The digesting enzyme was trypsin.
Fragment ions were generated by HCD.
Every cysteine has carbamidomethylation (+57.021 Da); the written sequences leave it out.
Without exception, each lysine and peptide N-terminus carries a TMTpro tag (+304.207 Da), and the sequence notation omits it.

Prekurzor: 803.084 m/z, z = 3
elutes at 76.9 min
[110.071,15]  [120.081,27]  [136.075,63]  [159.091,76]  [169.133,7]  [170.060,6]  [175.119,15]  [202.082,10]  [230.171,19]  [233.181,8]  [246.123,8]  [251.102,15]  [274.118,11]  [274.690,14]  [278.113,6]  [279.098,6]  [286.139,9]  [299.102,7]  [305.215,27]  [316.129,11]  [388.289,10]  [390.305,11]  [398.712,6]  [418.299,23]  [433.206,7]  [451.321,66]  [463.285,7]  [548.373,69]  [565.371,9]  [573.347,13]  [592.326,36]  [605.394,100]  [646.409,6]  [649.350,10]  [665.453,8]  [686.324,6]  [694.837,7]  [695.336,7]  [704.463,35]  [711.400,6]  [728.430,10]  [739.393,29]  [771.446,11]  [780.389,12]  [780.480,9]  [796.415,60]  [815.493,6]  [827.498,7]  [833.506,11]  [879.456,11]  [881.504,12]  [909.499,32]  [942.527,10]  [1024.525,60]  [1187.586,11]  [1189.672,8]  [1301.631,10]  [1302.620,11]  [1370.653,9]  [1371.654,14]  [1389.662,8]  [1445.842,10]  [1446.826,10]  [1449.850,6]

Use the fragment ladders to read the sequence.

The precursor sits at m/z 803.084 with charge 3+, so the neutral mass is 2406.230 Da.

y ladder as read from the C-terminus, with water plus a proton (19.018) as the base:
y1 451.321: +432.303 = K(+304.21)
y2 548.373: +97.052 = P
y3 605.394: +57.021 = G
y4 704.463: +99.069 = V
y5 833.506: +129.043 = E
Final y -> MH+: 1573.73 = an unresolved gap

b ladder from the N-terminus, baseline proton = 1.007:
b2 463.285: +462.278 = a gap that could be A + S, or G + T, after taking off the terminal +304.21
b3 592.326: +129.041 = E
b4 739.393: +147.067 = F
b5 796.415: +57.022 = G
b6 909.499: +113.084 = L/I
b7 1024.525: +115.026 = D
b8 1187.586: +163.061 = Y
b9 1301.631: +114.045 = N

The complement of y 833.506 lies 273.11 from b 1301.631: a gap that could be C(+57.02) + L/I, or S + W

What the steps support is <462.278>EFGLDYN<273.11>EVGPK; they leave the rest open. Read L as L or I.

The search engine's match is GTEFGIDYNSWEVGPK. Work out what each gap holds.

(+304.21)-GT accounts for the 462.278 gap (calc. 462.276).
SW accounts for the 273.11 gap (calc. 273.111).
The peptide's calculated mass is 2406.235 Da.

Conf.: 99%
Marked peaks:
m/z 605.394: y3
m/z 159.091: Imm-W
m/z 548.373: y2
m/z 451.321: y1
m/z 136.075: Imm-Y
m/z 796.415: b5
m/z 1024.525: b7
m/z 592.326: b3
m/z 704.463: y4
m/z 909.499: b6
m/z 739.393: b4
m/z 120.081: Imm-F
m/z 305.215: intact tag
m/z 251.102: internal DY-CO
m/z 274.690: y2^2
m/z 1371.654: b10-H2O isotope
m/z 881.504: a6
m/z 1187.586: b8
m/z 833.506: y5
m/z 274.118: internal SW
m/z 316.129: internal WE
m/z 1301.631: b9
m/z 202.082: internal NS
m/z 1370.653: b10-H2O
m/z 286.139: internal GID
m/z 246.123: internal SW-CO
m/z 463.285: b2
m/z 433.206: internal FGID
m/z 711.400: a4
m/z 279.098: internal DY
m/z 278.113: internal YN
m/z 815.493: y5-H2O